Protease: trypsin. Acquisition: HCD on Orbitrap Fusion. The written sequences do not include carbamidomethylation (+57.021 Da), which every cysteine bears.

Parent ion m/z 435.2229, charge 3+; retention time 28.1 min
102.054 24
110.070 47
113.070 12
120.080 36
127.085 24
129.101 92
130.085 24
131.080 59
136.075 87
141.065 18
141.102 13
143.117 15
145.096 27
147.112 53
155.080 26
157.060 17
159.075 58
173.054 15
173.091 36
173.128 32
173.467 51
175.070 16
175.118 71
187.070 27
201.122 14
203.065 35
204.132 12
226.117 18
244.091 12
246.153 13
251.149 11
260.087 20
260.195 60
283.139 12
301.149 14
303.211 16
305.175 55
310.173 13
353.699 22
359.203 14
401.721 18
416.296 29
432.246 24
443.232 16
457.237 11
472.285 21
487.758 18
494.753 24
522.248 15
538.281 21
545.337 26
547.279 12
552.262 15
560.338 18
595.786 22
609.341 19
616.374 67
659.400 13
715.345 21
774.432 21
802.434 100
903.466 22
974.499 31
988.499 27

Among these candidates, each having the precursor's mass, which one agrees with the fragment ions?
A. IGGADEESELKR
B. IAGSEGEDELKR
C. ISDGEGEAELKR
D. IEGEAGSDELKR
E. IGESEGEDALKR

It is C, ISDGEGEAELKR. b and y ions matched to peaks: 5 for A, 5 for B, 12 for C, 5 for D and 4 for E.

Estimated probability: 99%
Fragment assignments: y7+ (802.434) | y1+ (175.118) | y5+ (616.374) | a2+ (173.128) | y3+ (416.296) | y9+ (988.499) | y4+ (545.337) | immonium E (102.054) | y9++ (494.753) | y11++ (595.786) | internal-SDG (260.087) | y7++ (401.721) | y2+ (303.211) | y10++ (552.262) | b2+ (201.122) | internal-GEG (244.091) | y8-H2O++ (457.237)